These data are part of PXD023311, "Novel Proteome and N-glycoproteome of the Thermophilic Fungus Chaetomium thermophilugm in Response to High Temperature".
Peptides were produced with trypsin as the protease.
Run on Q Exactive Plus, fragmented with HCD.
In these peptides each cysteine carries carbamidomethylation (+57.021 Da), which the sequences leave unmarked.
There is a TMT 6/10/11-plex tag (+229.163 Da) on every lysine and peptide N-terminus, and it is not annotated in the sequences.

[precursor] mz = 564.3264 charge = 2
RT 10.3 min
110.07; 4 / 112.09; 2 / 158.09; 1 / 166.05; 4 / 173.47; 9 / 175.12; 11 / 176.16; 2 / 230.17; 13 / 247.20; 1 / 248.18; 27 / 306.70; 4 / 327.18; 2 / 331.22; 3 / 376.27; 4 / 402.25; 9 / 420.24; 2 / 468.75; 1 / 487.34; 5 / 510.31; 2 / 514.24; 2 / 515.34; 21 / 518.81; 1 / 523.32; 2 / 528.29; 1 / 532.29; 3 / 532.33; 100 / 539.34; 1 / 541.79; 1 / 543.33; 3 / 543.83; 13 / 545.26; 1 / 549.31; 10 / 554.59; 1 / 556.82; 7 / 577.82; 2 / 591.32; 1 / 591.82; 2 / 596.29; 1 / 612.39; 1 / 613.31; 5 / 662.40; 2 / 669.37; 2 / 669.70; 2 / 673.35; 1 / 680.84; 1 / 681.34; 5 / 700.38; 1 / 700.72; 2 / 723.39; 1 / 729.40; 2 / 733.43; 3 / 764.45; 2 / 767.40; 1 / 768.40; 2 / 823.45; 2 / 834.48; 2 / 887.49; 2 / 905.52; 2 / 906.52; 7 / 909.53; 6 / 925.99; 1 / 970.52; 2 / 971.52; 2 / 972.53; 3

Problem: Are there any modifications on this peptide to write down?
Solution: Yes, report oxidation on M7.

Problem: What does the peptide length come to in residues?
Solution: Residues: 8.

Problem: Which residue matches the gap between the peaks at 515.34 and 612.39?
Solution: Gap 97.05: proline (P), residue mass 97.05.

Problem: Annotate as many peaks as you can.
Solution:
175.12  y1 +R
613.31  y5
331.22  b1 +T
402.25  b2 +A
515.34  b3 +I
612.39  b4 +P
158.09  y1-NH3
549.31  y5-CH4SO
596.29  y5-NH3
662.40  y6-CH4SO
733.43  y7-CH4SO
487.34  a3
532.33  precursor-CH4SO²⁺
112.09  imm. R-NH3
230.17  whole tag

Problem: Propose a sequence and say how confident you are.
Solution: TAIPPPM[+15.9949]R - high, 98%

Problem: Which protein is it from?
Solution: aldehyde dehydrogenase (NAD(+)) (CTHT_0012800, G0S195, Chaetomium thermophilum), residues 562 to 569.

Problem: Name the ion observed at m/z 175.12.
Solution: Ion y1 is the peak at m/z 175.12: the last residue (R), charge 1+.